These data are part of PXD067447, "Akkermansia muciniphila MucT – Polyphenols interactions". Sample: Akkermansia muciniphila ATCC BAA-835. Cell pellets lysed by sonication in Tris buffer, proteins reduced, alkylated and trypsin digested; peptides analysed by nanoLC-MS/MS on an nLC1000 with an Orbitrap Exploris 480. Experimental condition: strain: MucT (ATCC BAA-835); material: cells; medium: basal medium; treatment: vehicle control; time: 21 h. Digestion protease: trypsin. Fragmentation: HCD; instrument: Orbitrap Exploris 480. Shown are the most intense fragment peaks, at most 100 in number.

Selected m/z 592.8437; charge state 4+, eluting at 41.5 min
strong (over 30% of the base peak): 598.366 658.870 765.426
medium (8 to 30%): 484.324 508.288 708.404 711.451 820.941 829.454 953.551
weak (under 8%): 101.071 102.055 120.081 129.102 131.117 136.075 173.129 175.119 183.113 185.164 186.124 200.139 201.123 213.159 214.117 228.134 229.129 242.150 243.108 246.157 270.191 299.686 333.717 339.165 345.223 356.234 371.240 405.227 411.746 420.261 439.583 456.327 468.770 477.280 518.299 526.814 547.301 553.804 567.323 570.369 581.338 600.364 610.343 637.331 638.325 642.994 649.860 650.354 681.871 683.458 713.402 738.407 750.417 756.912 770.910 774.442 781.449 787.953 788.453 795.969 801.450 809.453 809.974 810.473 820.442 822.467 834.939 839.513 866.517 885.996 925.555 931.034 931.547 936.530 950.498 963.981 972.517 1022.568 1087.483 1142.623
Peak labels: 175.119: y1, 246.157: y2, 345.223: y3, 508.288: y4, 637.331: y5, 750.417: y6, 950.498: y8, 553.804: y9++, 610.343: y10++, 658.870: y11++, 439.583: y11+++, 708.404: y12++, 765.426: y13++, 829.454: y14++, 885.996: y15++, 270.191: b2, 371.240: b3, 186.124: b3++, 484.324: b4, 598.366: b5, 299.686: b5++, 711.451: b6, 839.513: b7, 420.261: b7++, 953.551: b8, 477.280: b8++, 526.814: b9++, 809.974: b14++, 866.517: b15++, 931.034: b16++, 229.129: y2-NH3, 649.860: y11-H2O++, 650.354: y11-NH3++, 756.912: y13-NH3++, 820.442: y14-H2O++, 820.941: y14-NH3++, 581.338: b5-NH3, 411.746: b7-NH3++, 936.530: b8-NH3, 468.770: b8-NH3++, 518.299: b9-NH3++, 456.327: a4, 570.369: a5, 683.458: a6, 925.555: a8, 200.139: internal LN-CO, 214.117: internal NV, 228.134: internal LN, 242.150: internal LQ, 243.108: internal QN, 567.323: internal PLREA, 101.071: Q immonium, 102.055: E immonium, 136.075: Y immonium, 810.473: b14++ iso1
Top hit: RITLNLQNVPLREALEYVAR, 0.99
Mods: none | Formula: C105H178N32O30 | Calculated monoisotopic mass: 2367.3387 Da | Protein match: Type II and III secretion system protein (Amuc_1638, B2UM14) | Residues: 319-338 | Protein's organism: Akkermansia muciniphila | Observed mass: 2367.346 Da